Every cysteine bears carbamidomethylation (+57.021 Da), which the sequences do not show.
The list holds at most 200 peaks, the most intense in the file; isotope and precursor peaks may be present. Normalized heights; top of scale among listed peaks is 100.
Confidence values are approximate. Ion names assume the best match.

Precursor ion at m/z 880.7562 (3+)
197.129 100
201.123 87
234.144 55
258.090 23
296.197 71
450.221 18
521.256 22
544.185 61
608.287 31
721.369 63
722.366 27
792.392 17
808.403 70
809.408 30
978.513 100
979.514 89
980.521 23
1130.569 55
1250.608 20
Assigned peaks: 197.129 internal-PV, 978.513 y10, 979.514 y10 13C, 201.123 a2, 296.197 internal-PVV, 808.403 y8, 721.369 y7, 544.185 internal-PCNGD, 234.144 y2, 608.287 y6, 809.408 y8 13C, 722.366 y7 13C, 258.090 internal-PC, 980.521 y10 13C2, 521.256 y5, 450.221 y4
First choice: DIPVVYFDAPCNGDVGLSLSATDSK, probable, 90%
Mods: only the fixed ones; Molecular formula: C115H178N28O41S; Theoretical neutral mass: 2639.2425 Da; Mass error: +1.6 ppm; Intensity explained: 91%; Bonds covered: 7 of 24; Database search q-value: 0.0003; Measured neutral mass: 2639.247 Da; Order not shown by the fragments: D1-V15, G16-L17, T22-D23, S24-K25

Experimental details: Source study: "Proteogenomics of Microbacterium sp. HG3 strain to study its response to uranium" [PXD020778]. Sample source (organism): Microbacterium sp. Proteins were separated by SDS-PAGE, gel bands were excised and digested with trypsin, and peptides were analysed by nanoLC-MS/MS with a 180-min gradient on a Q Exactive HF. The sample: strain: HG3. Protein cleavage by trypsin. Analysis was carried out on Q Exactive HF.